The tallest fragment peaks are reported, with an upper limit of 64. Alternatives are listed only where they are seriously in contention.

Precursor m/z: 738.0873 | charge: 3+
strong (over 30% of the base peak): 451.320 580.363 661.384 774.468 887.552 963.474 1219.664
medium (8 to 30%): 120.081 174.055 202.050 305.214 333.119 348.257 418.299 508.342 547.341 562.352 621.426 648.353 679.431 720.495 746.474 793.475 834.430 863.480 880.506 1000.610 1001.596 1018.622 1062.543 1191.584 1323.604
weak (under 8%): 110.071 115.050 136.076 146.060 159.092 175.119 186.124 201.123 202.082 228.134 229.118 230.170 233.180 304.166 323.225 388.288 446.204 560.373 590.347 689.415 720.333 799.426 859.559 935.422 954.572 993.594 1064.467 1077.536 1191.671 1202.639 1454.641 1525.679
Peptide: [+304.2071]-IENLLNW[+31.9898]LSNVEK[+304.2071]
Confidence: good, 90%
Modifications: a TMTpro tag on the N-terminus, dioxidation on W7 and a TMTpro tag on K13
Formula: C87[13C]14H164N20[15N]4O30
Theoretical neutral mass: 2211.2396 Da
Error: +0.2 ppm
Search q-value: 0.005
Precursor neutral mass: 2211.240 Da
Peak identities: {"immonium W": 159.092, "int. LS": 201.123, "int. SN": 202.082, "int. NL": 228.134, "int. VE": 229.118, "whole tag": 305.214, "int. NW[+31.9898]": 333.119, "b1": 418.299, "int. LNW[+31.9898]": 446.204, "y1": 451.320, "b2": 547.341, "y2-H2O": 562.352, "y2": 580.363, "b3": 661.384, "y3": 679.431, "a4": 746.474, "b4": 774.468, "y4": 793.475, "a5": 859.559, "y5-NH3": 863.480, "y5": 880.506, "b5": 887.552, "y6": 993.594, "b6": 1001.596, "a7": 1191.671, "b7-NH3": 1202.639, "b7": 1219.664}

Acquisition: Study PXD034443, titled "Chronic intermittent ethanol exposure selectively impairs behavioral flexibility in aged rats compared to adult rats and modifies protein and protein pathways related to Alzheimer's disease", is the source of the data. Sample origin: Rattus norvegicus. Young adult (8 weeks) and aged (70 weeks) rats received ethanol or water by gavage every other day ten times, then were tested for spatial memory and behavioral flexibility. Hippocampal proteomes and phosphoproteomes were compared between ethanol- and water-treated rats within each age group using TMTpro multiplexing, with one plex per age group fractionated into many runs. Recorded for this sample: material: hippocampus; time: aged (70 weeks old at start); tmt mix: ethanol gavage and water gavage rats; fraction: 24. Cleavage enzyme: trypsin. Analysis was carried out on Q Exactive HF.